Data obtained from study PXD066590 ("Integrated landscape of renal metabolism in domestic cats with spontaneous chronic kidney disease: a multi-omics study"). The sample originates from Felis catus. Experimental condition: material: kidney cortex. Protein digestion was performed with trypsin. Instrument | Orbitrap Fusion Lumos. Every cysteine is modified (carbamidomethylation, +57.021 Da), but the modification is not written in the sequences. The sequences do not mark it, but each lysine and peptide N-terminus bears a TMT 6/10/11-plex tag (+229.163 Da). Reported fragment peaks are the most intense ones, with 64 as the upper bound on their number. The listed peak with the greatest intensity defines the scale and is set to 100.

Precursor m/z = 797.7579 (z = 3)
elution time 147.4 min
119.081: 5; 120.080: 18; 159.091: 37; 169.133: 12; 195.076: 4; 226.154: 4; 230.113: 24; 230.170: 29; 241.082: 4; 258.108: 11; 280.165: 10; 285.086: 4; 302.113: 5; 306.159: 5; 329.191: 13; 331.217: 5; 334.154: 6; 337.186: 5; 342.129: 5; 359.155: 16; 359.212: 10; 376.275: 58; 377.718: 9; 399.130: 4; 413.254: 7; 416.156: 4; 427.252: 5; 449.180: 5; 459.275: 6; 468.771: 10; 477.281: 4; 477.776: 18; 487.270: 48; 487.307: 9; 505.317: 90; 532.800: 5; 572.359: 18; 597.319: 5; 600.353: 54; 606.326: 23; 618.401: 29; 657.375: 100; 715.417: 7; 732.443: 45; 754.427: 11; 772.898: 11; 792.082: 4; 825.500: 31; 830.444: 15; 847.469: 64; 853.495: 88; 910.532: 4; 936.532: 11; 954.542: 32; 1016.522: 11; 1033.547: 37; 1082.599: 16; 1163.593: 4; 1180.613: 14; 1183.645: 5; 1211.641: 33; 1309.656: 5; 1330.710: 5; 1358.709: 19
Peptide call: EQIGPVTQEFWDNLEK
Estimated confidence: 98%
Monoisotopic mass: 2390.2524 Da
Backbone bonds with an ion: 15 of 15
Measured neutral mass: 2390.252 Da
Residues the ladder does not order: none
Peak labels:
- 120.080: imm F
- 159.091: imm W
- 230.113: internal TQ
- 230.170: tag ion
- 258.108: internal QE
- 302.113: internal WD
- 306.159: internal FW-CO
- 331.217: a1
- 334.154: internal FW
- 359.155: internal TQE
- 359.212: b1
- 376.275: y1
- 416.156: internal WDN
- 449.180: internal FWD
- 459.275: a2
- 487.270: b2
- 487.307: y2-H2O
- 505.317: y2
- 572.359: a3
- 600.353: b3
- 618.401: y3
- 657.375: b4
- 715.417: y4-NH3
- 732.443: y4
- 754.427: b5
- 792.082: p-NH3^3+
- 825.500: a6
- 830.444: y5-NH3
- 847.469: y5
- 853.495: b6
- 936.532: b7-H2O
- 954.542: b7
- 1016.522: y6-NH3
- 1033.547: y6
- 1082.599: b8
- 1163.593: y7-NH3
- 1180.613: y7
- 1183.645: a9
- 1211.641: b9
- 1309.656: y8
- 1330.710: a10
- 1358.709: b10